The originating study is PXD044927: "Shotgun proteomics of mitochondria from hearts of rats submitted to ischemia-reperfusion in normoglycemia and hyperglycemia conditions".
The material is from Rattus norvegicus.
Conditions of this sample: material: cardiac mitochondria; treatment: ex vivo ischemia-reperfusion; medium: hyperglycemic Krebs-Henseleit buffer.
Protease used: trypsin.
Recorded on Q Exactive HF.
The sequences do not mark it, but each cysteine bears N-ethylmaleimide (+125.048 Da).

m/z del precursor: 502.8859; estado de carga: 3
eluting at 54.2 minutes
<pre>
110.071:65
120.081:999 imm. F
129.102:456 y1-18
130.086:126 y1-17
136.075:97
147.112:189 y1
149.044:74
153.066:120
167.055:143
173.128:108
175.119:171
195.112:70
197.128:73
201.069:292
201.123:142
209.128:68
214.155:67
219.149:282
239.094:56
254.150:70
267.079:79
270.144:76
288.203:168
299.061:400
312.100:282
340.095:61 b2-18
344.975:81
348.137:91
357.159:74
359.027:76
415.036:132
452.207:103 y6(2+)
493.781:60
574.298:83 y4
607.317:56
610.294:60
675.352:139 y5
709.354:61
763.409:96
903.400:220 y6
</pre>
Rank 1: ECFVCTACKK
Confidence in the match: 90%
Modifications: only the fixed ones
Formula: C65H99N15O20S3
Calculated mass: 1505.6353 Da
Precursor error: +0.4 ppm
Explained intensity: 39%
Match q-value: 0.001
Source protein: Four and a half LIM domains protein 2 (Fhl2, O35115)
Protein positions: 184-193
Organism: Rattus norvegicus
Residues whose order the peaks leave open: E1-V4, A7-K9